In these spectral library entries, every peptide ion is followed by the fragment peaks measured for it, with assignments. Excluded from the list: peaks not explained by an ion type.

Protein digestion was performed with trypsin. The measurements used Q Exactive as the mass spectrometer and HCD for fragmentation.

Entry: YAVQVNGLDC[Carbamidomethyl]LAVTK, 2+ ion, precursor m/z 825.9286
Masse 129.102, Int. 15 (y1-H2O)
Masse 136.076, Int. 27 (imm Y)
Masse 147.113, Int. 16 (y1)
Masse 173.128, Int. 32 (int(VT-CO))
Masse 200.139, Int. 12 (int(VQ-CO))
Masse 201.123, Int. 21 (int(VT))
Masse 207.112, Int. 11 (a2)
Masse 228.134, Int. 28 (int(VQ))
Masse 235.107, Int. 34 (b2)
Masse 248.160, Int. 12 (y2)
Masse 299.170, Int. 10 (int(AVQ))
Masse 334.175, Int. 11 (b3)
Masse 462.235, Int. 13 (b4)
Masse 806.408, Int. 12 (y7)
Masse 817.408, Int. 100 (precursor-NH3²⁺)
Masse 976.514, Int. 16 (y9)
Masse 1090.554, Int. 39 (y10)
Masse 1189.622, Int. 26 (y11)
Masse 1317.686, Int. 9 (y12)
Certainty: firm, 99%

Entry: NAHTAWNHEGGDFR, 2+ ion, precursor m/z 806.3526
Masse 175.120, Int. 32 (y1)
Masse 322.187, Int. 100 (y2)
Masse 323.147, Int. 24 (b3)
Masse 424.197, Int. 22 (b4)
Masse 551.258, Int. 13 (y5)
Masse 704.811, Int. 18 (y12-H2O²⁺)
Masse 713.812, Int. 44 (y12²⁺)
Masse 797.355, Int. 54 (precursor-H2O²⁺)
Masse 797.845, Int. 58 (precursor-NH3²⁺)
Masse 931.415, Int. 30 (y8)
Masse 1117.502, Int. 34 (y9)
Masse 1188.535, Int. 32 (y10)
Masse 1289.587, Int. 13 (y11)
Certainty: firm, 99%

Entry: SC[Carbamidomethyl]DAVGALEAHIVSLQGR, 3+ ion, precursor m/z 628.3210
Masse 175.119, Int. 48 (y1)
Masse 242.150, Int. 37 (int(GAL))
Masse 248.070, Int. 37 (b2)
Masse 363.097, Int. 45 (b3)
Masse 434.133, Int. 33 (b4)
Masse 560.316, Int. 29 (y5)
Masse 659.384, Int. 50 (y6)
Masse 675.880, Int. 100 (y13²⁺)
Masse 725.415, Int. 48 (y14²⁺)
Masse 760.930, Int. 28 (y15²⁺)
Masse 772.471, Int. 36 (y7)
Masse 818.447, Int. 55 (y16²⁺)
Masse 909.528, Int. 33 (y8)
Certainty: firm, 99%

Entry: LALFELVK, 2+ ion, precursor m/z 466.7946
Masse 72.081, Int. 21 (imm V)
Masse 84.045, Int. 3 (imm E-H2O)
Masse 84.081, Int. 4 (imm K-NH3)
Masse 86.097, Int. 100 (imm L/I)
Masse 102.055, Int. 2 (imm E)
Masse 120.081, Int. 13 (imm F)
Masse 129.102, Int. 5 (y1-H2O)
Masse 130.086, Int. 2 (y1-NH3)
Masse 147.113, Int. 5 (y1)
Masse 157.133, Int. 31 (a2)
Masse 185.128, Int. 22 (b2)
Masse 233.164, Int. 3 (int(LF-CO))
Masse 246.181, Int. 3 (y2)
Masse 261.160, Int. 3 (int(LF))
Masse 277.118, Int. 2 (int(FE))
Masse 359.266, Int. 3 (y3)
Masse 390.202, Int. 7 (int(LFE))
Masse 488.309, Int. 4 (y4)
Masse 503.287, Int. 4 (int(LFEL))
Masse 635.375, Int. 9 (y5)
Masse 748.460, Int. 18 (y6)
Masse 819.498, Int. 9 (y7)
Certainty: firm, 99%